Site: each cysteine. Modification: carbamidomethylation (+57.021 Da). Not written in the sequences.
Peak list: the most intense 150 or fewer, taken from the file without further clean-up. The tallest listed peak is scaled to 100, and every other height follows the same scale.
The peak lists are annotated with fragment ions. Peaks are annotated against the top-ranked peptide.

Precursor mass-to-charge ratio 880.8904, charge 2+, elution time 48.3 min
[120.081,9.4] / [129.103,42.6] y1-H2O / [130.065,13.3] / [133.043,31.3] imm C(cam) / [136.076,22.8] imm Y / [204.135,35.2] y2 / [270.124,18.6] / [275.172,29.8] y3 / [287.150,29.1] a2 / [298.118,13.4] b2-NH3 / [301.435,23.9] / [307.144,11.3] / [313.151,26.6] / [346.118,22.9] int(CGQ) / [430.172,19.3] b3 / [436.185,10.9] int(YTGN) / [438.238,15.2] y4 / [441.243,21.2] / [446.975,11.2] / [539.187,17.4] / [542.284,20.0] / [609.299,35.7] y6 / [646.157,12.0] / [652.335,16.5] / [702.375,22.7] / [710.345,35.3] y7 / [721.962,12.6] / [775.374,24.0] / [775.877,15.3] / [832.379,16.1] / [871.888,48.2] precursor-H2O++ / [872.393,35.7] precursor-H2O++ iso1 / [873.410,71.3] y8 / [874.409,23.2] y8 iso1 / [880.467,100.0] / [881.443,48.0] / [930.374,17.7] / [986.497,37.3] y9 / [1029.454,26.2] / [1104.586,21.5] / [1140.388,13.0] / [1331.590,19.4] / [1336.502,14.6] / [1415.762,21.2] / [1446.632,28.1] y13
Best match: QWDCGQIYTGNYAGK
Confidence: very strong, 99%
Next best: none in contention
PTMs: only the fixed ones | Formula: C77H109N21O25S | Explained intensity: 51% | From protein: C-type mannose receptor 2 isoform X1 (LOC100537272, A0AC58IBQ2) | Location: 413-427 | Stretches of unproven order: Q1-W2, C4-Q6, G10-N11, G14-K15

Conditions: The sample derives from Danio rerio. Label-free proteomics of the zebrafish gastrointestinal tract to identify proteins underlying sexual dimorphism in digestion, absorption and drug metabolism. Conditions of this sample: material: gastrointestinal tract. Cleaved with trypsin. Instrument: Q Exactive HF (fragmentation by HCD).